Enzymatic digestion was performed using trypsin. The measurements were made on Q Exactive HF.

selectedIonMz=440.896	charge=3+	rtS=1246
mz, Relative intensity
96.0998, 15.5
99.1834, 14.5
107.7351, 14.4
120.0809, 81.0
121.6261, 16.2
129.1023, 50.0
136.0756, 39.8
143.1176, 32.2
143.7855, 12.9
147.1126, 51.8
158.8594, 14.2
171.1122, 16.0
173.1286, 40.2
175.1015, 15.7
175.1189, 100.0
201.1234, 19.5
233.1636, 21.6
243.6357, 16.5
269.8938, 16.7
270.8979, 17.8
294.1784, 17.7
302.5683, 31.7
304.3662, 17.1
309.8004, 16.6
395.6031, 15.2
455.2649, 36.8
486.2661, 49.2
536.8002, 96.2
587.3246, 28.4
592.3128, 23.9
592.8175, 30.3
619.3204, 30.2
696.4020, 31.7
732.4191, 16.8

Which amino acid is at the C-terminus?
R, that is, arginine.

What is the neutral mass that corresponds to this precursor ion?
The m/z less the proton mass (1.00728), all multiplied by 3, is 1319.666 Da.

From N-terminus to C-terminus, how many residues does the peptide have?
11 residues in total.

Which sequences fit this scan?
M[+15.9949]TYGRPLPVDR - 0.99

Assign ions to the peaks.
{"Imm-Y": 136.0756, "y1": 175.1189, "y4(2+)": 243.6357, "y8(2+)": 455.2649, "y4": 486.2661, "y9(2+)": 536.8002, "y10(2+)": 587.3246, "y6": 696.4020}

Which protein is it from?
Proteasome subunit alpha type (ASPBRDRAFT_132236, A0A1L9UC06), residues 97 to 107.

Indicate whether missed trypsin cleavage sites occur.
Zero.

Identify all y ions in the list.
y1, y4, y6, y8, y9 and y10.

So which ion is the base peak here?
That's y1 at m/z 175.1189, in other words the last residue (R), charge 1+.